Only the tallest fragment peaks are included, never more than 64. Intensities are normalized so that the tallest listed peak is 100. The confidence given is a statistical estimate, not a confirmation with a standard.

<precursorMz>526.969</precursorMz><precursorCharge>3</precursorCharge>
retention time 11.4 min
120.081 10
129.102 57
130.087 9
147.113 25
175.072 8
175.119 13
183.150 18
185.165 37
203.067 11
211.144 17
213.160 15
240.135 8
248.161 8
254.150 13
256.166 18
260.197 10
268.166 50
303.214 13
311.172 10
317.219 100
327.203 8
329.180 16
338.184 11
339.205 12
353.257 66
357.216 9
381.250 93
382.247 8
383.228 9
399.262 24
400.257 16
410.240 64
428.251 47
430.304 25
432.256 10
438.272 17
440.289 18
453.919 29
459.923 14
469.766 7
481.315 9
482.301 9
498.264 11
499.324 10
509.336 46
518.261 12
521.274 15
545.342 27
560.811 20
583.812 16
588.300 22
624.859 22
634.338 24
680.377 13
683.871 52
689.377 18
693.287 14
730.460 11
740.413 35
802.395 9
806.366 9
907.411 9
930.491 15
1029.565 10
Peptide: VLVTHVKDVPENTK (confidence 99%)
Mods: none; Chemical formula: C70H119N19O22; Theoretical neutral mass: 1577.8777 Da; Intensity explained: 24%; Cleavages seen: 10 of 13; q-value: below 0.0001; Protein: Alanine racemase (alr, Q6LX41); Position in protein: 250-263; Neutral mass: 1577.885 Da; Stretches of unproven order: D8-V9, P10-N12
Ions assigned: 129.102 is y_1-H2O | 130.087 is y_1-NH3 | 147.113 is y_1 | 185.165 is a_2 | 213.160 is b_2 | 248.161 is y_2 | 583.812 is y_10++ | 588.300 is y_5 | 634.338 is y_11++ | 683.871 is y_12++ | 740.413 is y_13++ | 802.395 is y_7 | 930.491 is y_8 | 1029.565 is y_9

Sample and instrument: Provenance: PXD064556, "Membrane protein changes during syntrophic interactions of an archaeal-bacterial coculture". Organisms in this study: Nitratidesulfovibrio vulgaris str. Hildenborough and Methanococcus maripaludis S2. Proteins were proteolysed with trypsin. Spectra were recorded on Orbitrap Exploris 480 using HCD fragmentation.